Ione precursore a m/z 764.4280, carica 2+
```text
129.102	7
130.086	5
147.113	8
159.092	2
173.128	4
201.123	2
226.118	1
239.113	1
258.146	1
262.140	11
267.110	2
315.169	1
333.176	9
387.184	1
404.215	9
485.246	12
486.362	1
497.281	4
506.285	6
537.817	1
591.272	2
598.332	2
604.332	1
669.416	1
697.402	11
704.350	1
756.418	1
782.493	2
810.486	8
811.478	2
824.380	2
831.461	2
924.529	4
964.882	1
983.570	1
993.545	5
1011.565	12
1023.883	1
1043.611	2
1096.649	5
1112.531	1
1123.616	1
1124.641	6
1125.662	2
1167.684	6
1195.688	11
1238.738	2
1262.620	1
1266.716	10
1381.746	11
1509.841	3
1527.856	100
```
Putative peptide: GRGVDLVLNSLAADK
Probability correct: 0.99
Runners-up: none
Modified residues: none
Elemental formula: C65H114N20O22
Monoisotopic mass: 1526.8417 Da
Mass error: -0.1 ppm
Intensity explained: 89%
Bond coverage: 10 of 14
Precursor neutral mass: 1526.841 Da
Assigned peaks: 1527.856 is p, 1011.565 is b10, 485.246 is b5, 1381.746 is b14, 1195.688 is b12, 262.140 is y2, 697.402 is b7, 1266.716 is b13, 333.176 is y3, 404.215 is y4, 147.113 is y1, 810.486 is b8, 129.102 is y1-H2O, 1167.684 is a12, 1124.641 is b11, 506.285 is b10(2+), 1096.649 is a11, 130.086 is y1-NH3, 993.545 is b10-H2O, 497.281 is b10-H2O(2+), 924.529 is b9, 173.128 is int SL-CO, 598.332 is b6, 1043.611 is y10, 831.461 is y8, 201.123 is int SL, 782.493 is a8, 315.169 is y3-H2O, 983.570 is a10, 604.332 is y6

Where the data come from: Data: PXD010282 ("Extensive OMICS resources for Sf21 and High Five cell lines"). Species in the dataset: Spodoptera frugiperda and Trichoplusia ni. Sample details: strain: High Five; material: cells; extract: tryptic peptides, high pH reversed-phase prefractionated; method: MaxQuant Andromeda peak list, HCD FTMS. Protein cleavage by trypsin. Processing: isotope clusters collapsed and converted to charge 1; other peaks left as measured.